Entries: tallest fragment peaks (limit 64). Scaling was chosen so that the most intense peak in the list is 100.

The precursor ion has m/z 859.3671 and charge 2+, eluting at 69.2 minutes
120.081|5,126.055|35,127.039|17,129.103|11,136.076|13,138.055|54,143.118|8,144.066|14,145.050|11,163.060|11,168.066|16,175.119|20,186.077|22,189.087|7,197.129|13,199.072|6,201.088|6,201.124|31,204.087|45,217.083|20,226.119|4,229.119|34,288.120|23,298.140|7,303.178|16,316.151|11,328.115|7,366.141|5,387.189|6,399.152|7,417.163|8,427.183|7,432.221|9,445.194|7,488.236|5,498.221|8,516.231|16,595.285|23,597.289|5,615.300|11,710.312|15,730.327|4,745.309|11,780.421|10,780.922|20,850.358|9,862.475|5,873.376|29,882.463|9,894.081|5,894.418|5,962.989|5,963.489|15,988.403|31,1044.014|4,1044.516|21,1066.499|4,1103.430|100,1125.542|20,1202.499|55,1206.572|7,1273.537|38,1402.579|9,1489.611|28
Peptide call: VESEAVDDYDYEQR
ID confidence: firm, 99%
Other candidates: n/a
Calculated mass: 1716.7115 Da
Explained intensity: 60%
Bonds covered: 12 of 13
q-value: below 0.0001
Observed mass: 1716.720 Da
Residues whose order the peaks leave open: V1-E2
Assigned peaks: immonium Y (136.08) | y1 (175.12) | internal ES-CO (189.09) | internal ES-H2O (199.07) | internal EA (201.09) | a2 (201.12) | internal ES (217.08) | b2 (229.12) | internal SEA (288.12) | b3-H2O (298.14) | y2 (303.18) | b3 (316.15) | internal SEAV (387.19) | internal ESEA (417.16) | b4-H2O (427.18) | y3 (432.22) | b4 (445.19) | a5 (488.24) | b5-H2O (498.22) | b5 (516.23) | y4 (595.29) | b6-H2O (597.29) | b6 (615.30) | y5 (710.31) | b7 (730.33) | y12++ (745.31) | precursor-H2O++ (850.36) | y6 (873.38) | y7 (988.40) | y8 (1103.43) | y9 (1202.50) | y10 (1273.54) | y11 (1402.58) | y12 (1489.61)

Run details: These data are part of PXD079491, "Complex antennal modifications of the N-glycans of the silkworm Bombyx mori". This one is from Bombyx mori. The sample: extract: HILIC glycopeptide enrichment, trypsin in-solution digest. Peptides were generated by digestion with trypsin. Instrument and fragmentation method: Q Exactive HF, HCD.